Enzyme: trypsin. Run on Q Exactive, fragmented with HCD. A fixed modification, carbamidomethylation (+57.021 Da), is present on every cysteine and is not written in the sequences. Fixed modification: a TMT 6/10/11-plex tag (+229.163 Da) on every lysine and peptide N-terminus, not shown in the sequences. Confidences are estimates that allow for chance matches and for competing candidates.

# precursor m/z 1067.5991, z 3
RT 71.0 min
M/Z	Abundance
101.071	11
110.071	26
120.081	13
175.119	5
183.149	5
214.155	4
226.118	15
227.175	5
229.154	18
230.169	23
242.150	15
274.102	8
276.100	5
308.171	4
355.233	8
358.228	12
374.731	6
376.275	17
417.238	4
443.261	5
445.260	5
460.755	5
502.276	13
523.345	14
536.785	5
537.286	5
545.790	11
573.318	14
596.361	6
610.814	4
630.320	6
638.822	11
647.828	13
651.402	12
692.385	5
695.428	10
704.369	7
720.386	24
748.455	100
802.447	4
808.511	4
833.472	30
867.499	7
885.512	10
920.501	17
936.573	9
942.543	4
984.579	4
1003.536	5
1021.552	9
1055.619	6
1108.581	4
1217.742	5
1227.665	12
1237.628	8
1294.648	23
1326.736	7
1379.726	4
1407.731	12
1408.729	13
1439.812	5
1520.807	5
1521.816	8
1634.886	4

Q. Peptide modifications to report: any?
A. No, nothing to report.

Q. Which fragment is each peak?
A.
| m/z | ion |
|---|---|
| 748.455 | y4 |
| 833.472 | b6 |
| 110.071 | immonium H |
| 720.386 | b5 |
| 230.169 | whole tag |
| 1294.648 | b11 |
| 376.275 | y1 |
| 920.501 | b7 |
| 242.150 | int LQ |
| 226.118 | int PQ |
| 573.318 | b4 |
| 523.345 | y2 |
| 1408.729 | b12 iso1 |
| 120.081 | immonium F |
| 1407.731 | b12 |
| 358.228 | b1 |
| 1227.665 | y9 |
| 651.402 | y3 |
| 101.071 | immonium Q |
| 885.512 | y5 |
| 1021.552 | b8 |
| 1237.628 | b10 |
| 274.102 | int SEG |
| 355.233 | int ILQ |
| 1521.816 | b13 iso1 |
| 1326.736 | y10 |
| 1055.619 | y7 |
| 374.731 | y4(2+) |
| 445.260 | b2 |
| 1439.812 | y11 |
| 1520.807 | b13 |
| 443.261 | y5(2+) |
| 1003.536 | b8-H2O |
| 227.175 | int LI |
| 1379.726 | a12 |
| 214.155 | int LQ-CO |
| 308.171 | int AVH |
| 984.579 | y6 |
| 1108.581 | b9 |

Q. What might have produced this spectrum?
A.
  QSGAFLSTSEGLILQLVGDAVHPQFK (0.99)